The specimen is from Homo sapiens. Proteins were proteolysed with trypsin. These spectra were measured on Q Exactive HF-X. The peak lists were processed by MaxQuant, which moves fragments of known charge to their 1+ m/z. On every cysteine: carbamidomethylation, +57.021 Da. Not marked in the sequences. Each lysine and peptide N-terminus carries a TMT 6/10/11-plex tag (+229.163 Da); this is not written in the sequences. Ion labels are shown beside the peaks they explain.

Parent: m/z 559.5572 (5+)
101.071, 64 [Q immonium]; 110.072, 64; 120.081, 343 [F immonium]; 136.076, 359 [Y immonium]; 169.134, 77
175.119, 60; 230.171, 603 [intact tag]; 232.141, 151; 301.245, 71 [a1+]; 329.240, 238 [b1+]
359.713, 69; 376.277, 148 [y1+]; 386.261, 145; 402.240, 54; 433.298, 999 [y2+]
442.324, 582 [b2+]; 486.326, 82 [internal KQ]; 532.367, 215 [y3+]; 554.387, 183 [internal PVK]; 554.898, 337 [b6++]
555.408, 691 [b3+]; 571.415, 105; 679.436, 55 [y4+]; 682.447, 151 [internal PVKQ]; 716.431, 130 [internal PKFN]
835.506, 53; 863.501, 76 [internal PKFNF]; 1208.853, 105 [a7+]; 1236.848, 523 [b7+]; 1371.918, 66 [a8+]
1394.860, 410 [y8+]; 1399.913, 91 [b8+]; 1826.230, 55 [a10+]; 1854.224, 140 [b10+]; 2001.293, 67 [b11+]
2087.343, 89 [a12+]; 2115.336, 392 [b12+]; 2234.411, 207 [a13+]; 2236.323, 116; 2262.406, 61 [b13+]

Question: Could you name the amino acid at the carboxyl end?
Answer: Residue: lysine (K).

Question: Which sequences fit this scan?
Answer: VLIPVKQYPKFNFVGK
Reliability: high

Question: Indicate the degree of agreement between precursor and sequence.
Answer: The calculated m/z is 559.5571, so the error is +0.1 ppm.

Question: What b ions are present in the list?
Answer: b1, b2, b3, b6, b7, b8, b10, b11, b12 and b13.